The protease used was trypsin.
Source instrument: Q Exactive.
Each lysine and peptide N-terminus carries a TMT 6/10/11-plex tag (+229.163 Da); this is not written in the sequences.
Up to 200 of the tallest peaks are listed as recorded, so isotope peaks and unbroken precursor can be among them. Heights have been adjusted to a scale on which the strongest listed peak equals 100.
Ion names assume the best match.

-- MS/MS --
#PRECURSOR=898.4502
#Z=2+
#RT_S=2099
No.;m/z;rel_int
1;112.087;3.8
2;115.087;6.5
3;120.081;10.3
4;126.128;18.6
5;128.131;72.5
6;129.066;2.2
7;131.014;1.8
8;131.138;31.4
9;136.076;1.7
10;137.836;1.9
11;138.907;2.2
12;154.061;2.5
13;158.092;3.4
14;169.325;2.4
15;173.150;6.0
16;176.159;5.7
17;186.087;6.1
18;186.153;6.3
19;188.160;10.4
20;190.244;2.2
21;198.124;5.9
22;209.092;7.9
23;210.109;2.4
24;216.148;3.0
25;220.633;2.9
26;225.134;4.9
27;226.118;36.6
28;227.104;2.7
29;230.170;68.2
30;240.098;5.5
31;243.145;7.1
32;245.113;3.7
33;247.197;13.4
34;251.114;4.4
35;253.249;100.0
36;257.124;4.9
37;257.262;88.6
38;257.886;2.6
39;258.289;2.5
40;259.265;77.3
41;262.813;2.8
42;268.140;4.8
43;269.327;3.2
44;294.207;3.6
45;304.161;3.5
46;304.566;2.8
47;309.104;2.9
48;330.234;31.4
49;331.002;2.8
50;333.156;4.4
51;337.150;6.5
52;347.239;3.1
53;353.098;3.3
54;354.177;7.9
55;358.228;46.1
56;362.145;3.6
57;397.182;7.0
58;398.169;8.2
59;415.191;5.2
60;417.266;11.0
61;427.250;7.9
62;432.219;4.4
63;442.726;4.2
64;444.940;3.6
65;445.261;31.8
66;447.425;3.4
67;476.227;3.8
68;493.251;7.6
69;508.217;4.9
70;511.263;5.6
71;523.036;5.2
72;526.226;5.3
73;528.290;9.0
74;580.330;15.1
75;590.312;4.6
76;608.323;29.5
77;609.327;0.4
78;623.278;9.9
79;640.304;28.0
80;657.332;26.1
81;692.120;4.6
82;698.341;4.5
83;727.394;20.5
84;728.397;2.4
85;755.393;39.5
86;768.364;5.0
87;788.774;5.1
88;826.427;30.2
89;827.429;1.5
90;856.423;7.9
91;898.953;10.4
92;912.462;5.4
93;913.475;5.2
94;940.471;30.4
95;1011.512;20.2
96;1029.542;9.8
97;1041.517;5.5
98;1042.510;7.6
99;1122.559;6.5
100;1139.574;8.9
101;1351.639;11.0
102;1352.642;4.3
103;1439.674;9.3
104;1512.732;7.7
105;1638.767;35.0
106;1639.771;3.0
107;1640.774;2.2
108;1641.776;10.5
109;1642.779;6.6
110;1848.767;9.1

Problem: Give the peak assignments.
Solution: 112.09 [imm. R-NH3], 120.08 [imm. F], 126.13 [reporter], 128.13 [reporter], 131.14 [reporter], 136.08 [imm. Y], 230.17 [tag ion], 257.12 [int ANA], 304.16 [y2], 330.23 [a1], 333.16 [int FAN], 354.18 [int QPQ], 358.23 [b1], 398.17 [int SYF], 415.19 [y3-NH3], 417.27 [a2], 427.25 [b2-H2O], 432.22 [y3], 445.26 [b2], 580.33 [a3], 590.31 [b3-H2O], 608.32 [b3], 609.33 [b3 iso1], 640.30 [y5-NH3], 657.33 [y5], 727.39 [a4], 728.40 [a4 iso1], 755.39 [b4], 768.36 [y6-NH3], 826.43 [b5], 827.43 [b5 iso1], 856.42 [y7], 940.47 [b6], 1011.51 [b7], 1041.52 [y9], 1139.57 [b8], 1351.64 [y11], 1352.64 [y11 iso1]

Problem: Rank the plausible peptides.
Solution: QSYFANAQPQQRE, probability 99%

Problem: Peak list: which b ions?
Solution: b1, b2, b3, b4, b5, b6, b7 and b8.

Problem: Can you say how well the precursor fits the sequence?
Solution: m/z (calc) = 898.4499; error = +0.4 ppm.